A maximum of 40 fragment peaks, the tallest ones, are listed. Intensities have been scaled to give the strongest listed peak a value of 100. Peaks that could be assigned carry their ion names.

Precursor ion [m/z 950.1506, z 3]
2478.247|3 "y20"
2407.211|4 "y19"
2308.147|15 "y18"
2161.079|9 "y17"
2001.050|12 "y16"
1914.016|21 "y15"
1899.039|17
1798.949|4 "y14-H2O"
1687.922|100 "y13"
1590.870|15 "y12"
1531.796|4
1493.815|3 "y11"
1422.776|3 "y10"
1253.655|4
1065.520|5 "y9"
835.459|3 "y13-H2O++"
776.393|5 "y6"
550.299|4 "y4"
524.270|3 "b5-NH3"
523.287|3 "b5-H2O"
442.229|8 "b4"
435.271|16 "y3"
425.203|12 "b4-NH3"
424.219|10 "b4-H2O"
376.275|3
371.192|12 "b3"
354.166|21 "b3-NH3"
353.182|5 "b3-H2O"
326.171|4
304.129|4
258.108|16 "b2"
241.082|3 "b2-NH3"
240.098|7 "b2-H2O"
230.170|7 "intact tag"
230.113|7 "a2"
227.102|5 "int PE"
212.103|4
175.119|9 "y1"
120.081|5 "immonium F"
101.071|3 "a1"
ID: QELAVFC(cam)SPEPPAK(tmt)TSTPEDFIR
Confidence: secure, 99%
Modified residues: carbamidomethylation on C7 and a TMT 6/10/11-plex tag on K14
Elemental formula: C124[13C]4H199N30[15N]O40S
Monoisotopic mass: 2847.4316 Da
Precursor mass error: -0.6 ppm
Explained intensity: 90%
Cleavages seen: 16 of 22
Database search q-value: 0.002

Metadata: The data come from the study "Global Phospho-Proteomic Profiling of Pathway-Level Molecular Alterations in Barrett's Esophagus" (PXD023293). Biological source: Homo sapiens. Sample details: material: esophageal biopsy; multiplexed: Barrett's esophagus, paired adjacent normal and non-Barrett's control biopsies. The digesting enzyme was trypsin. The mass spectrometer used for acquisition was Q Exactive HF-X. These are deconvoluted peaks, so an ion of higher charge, the precursor included, can appear at its 1+ m/z.